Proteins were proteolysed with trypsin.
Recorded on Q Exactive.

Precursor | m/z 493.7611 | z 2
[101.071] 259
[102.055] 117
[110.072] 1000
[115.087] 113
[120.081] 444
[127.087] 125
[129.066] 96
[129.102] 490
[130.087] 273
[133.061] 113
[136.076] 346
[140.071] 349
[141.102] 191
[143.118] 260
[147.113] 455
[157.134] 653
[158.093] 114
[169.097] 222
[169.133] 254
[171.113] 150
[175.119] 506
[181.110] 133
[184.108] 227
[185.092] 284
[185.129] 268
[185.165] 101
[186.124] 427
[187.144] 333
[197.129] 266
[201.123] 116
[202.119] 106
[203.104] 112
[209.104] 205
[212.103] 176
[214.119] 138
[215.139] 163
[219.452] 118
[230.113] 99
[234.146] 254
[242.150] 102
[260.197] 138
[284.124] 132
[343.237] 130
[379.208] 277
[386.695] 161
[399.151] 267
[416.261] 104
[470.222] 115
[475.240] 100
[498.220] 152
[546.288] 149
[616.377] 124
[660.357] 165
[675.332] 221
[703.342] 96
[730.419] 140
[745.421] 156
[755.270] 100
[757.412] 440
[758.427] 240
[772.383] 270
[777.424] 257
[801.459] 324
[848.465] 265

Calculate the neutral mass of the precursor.
Take the m/z, subtract 1.00728, multiply what remains by 2, and you get 985.508 Da.

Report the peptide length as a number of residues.
Peptide length = 9 residues.

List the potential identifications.
QTPADDVLK, 98%

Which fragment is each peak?
m/z 101.071: a1
m/z 129.102: y1-18
m/z 130.087: y1-17
m/z 147.113: y1
m/z 202.119: a2
m/z 212.103: b2-18
m/z 230.113: b2
m/z 260.197: y2
m/z 379.208: y7^2
m/z 660.357: y6
m/z 757.412: y7

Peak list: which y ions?
y1, y2, y6 and y7.

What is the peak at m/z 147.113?
The ion y1 accounts for m/z 147.113: the last residue (K), charge 1+.